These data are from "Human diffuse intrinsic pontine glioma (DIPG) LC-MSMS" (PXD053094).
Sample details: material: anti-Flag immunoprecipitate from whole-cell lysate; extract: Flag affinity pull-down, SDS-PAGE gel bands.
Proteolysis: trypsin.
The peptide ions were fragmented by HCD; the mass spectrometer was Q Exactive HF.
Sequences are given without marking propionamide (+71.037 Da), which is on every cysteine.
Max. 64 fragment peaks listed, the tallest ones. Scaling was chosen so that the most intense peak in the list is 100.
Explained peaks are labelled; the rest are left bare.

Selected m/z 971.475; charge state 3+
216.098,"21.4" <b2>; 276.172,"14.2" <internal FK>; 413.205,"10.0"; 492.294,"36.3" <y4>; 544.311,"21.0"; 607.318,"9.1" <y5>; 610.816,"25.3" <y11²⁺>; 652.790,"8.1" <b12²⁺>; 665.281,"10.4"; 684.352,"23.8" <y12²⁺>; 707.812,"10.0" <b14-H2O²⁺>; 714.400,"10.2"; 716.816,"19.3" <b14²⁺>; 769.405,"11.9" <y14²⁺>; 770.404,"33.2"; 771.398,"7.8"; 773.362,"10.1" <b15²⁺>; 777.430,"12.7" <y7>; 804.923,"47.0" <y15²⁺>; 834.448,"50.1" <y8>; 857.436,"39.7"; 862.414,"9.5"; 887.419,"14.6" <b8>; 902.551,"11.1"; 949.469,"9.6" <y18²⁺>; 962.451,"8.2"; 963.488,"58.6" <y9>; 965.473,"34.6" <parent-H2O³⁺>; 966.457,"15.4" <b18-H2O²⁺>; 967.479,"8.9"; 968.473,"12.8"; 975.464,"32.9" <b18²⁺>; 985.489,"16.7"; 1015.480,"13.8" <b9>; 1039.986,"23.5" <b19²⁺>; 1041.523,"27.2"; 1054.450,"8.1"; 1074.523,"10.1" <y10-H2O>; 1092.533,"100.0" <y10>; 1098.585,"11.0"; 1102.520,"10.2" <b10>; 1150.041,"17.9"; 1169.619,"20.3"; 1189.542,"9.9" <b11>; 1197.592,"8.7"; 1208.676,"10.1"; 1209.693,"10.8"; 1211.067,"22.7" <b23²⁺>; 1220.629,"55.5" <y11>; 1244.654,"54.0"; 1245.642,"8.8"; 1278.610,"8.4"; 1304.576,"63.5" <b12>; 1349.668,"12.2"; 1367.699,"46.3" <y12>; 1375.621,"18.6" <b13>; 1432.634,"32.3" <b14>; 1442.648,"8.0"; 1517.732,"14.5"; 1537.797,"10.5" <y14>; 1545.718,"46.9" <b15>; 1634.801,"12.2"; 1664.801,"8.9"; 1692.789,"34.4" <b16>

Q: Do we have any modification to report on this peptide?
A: The answer is no.

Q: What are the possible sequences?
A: SQLSGREEQSSDAGLFKEEGGLDFLGR
Conf.: 99%
Other contenders: none in contention

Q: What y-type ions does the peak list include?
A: y4, y5, y7, y8, y9, y10, y11, y12, y14, y15 and y18.

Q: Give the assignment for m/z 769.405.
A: The peak at m/z 769.405 comes from y14²⁺, that is, the last 14 residues (GLFKEEGGLDFLGR), charge 2+.